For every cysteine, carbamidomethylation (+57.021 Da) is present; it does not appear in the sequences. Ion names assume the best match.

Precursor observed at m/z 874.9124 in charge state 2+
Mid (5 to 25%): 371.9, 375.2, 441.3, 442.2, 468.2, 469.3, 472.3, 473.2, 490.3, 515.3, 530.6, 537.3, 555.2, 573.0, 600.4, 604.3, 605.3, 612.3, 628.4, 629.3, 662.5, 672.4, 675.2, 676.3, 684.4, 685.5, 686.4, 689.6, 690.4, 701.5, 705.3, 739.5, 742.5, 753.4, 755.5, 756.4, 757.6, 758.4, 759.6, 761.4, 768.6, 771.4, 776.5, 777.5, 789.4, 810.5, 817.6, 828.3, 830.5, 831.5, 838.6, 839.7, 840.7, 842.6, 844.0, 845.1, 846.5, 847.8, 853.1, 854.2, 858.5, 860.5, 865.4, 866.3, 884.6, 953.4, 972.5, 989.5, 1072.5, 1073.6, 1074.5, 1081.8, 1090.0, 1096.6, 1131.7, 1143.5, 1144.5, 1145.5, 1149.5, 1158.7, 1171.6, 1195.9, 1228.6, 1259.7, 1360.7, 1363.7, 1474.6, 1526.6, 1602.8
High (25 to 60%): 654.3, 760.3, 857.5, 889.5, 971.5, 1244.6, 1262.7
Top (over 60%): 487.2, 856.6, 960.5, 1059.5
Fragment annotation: 1059.5 -> y_9; 487.2 -> y_4; 960.5 -> y_8; 1262.7 -> b_12; 889.5 -> y_7; 1244.6 -> b_12-H2O; 971.5 -> b_10-H2O; 760.3 -> y_6; 1158.7 -> y_10; 771.4 -> b_8-H2O; 672.4 -> b_7-H2O; 789.4 -> b_8; 1360.7 -> y_12; 1259.7 -> y_11; 600.4 -> y_5; 761.4 -> y_6 13C; 972.5 -> b_10-H2O 13C; 860.5 -> b_9; 472.3 -> b_5-H2O; 1474.6 -> b_14; 1149.5 -> b_11; 1131.7 -> b_11-H2O; 690.4 -> b_7; 810.5 -> y_15++; 469.3 -> y_4-H2O; 490.3 -> b_5; 989.5 -> b_10; 662.5 -> a_7
Matches:
1. EAGMTTVVAECLPDQK, probability 99%
Theoretical neutral mass: 1747.8121 Da | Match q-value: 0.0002 | Protein: Zinc-transporting ATPase (zosA, O31688) | Neutral mass: 1747.810 Da | Order taken from the database: A2-M4, P13-D14, Q15-K16

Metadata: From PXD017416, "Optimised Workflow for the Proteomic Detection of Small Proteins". The sample was taken from Bacillus subtilis subsp. subtilis str. 168. Experimental condition: strain: 168 trp+; material: cells; extract: trypsin digest; method: LTQ Orbitrap Elite, CID. Proteins were cut into peptides with trypsin. Fragmentation used: CID. Low-resolution MS/MS; allow 0.5 m/z on fragment masses.